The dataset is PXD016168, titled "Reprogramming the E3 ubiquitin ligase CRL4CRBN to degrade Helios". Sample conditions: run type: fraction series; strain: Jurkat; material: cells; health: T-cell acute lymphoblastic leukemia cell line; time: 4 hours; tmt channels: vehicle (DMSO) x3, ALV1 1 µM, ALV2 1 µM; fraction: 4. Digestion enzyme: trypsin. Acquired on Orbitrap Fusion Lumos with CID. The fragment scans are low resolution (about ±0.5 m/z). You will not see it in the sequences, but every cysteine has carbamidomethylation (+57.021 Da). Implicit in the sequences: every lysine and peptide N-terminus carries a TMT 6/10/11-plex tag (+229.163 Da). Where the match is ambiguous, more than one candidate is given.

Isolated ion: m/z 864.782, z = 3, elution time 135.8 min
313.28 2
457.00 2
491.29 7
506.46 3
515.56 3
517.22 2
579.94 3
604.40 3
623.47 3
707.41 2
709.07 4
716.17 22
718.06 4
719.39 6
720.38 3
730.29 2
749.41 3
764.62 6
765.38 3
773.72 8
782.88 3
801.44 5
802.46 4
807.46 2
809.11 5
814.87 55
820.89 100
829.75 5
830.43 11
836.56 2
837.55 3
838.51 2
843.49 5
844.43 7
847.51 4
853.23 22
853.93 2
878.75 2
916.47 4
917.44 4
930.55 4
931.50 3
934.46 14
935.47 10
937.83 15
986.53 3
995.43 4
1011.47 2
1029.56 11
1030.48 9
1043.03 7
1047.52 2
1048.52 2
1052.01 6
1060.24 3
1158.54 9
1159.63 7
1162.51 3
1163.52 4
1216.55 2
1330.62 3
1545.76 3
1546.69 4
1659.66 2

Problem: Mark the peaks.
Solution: {"491.29": "y2", "604.40": "y3", "719.39": "y4", "934.46": "y6", "1047.52": "y7", "1162.51": "y8", "718.06": "y11++", "730.29": "b4", "843.49": "b5", "930.55": "b6", "1029.56": "b7", "1158.54": "b8", "716.17": "b11++", "1545.76": "b12", "937.83": "b15++", "916.47": "y6-H2O", "917.44": "y6-NH3", "623.47": "y9-H2O++", "1546.69": "y12-NH3", "1011.47": "b7-H2O", "820.89": "b13-H2O++", "773.72": "b12++ or y12-H2O++", "720.38": "y4 M+1", "931.50": "b6 M+1", "935.47": "y6 M+1", "1030.48": "b7 M+1", "1159.63": "b8 M+1"}

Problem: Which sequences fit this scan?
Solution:
* LEEELSVEGNTDINTDLKD, very high

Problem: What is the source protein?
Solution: DNA-binding protein SATB1 (SATB1, Q01826), residues 745 to 763.

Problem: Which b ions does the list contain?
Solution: b4, b5, b6, b7, b8, b11, b12 and b15.